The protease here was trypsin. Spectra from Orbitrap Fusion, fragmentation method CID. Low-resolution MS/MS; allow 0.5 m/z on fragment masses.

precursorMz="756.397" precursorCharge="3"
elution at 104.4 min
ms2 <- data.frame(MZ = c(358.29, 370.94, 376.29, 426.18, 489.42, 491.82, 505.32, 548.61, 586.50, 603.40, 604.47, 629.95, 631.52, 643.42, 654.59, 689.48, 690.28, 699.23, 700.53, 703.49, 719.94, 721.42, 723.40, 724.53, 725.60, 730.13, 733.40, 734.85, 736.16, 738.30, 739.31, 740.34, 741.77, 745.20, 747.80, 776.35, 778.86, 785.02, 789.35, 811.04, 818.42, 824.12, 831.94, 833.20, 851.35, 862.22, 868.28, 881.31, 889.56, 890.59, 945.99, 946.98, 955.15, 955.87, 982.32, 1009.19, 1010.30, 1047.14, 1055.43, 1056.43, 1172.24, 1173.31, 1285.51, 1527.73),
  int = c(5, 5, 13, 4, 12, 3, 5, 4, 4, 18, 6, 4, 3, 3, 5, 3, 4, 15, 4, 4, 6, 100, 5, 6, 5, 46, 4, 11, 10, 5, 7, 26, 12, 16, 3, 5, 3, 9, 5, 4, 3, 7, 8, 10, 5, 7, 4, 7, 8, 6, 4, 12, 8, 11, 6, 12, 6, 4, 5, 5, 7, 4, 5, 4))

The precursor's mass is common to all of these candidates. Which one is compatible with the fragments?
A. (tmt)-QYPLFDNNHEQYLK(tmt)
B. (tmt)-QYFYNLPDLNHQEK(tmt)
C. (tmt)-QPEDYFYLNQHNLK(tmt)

C.

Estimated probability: 0.99
Fragment matches:
376.29: y1
489.42: y2
491.82: y6++
603.40: y3
604.47: y3 isotope
629.95: y8++
643.42: b8++
699.23: b4
703.49: y9++
723.40: y4-NH3
740.34: y4
785.02: y10++
833.20: b11++ or y11-H2O++
851.35: y5-NH3
862.22: b5
868.28: y5
889.56: b12++
955.87: y13++
982.32: y6
1009.19: b6
1010.30: b6 isotope
1285.51: b8
1527.73: b10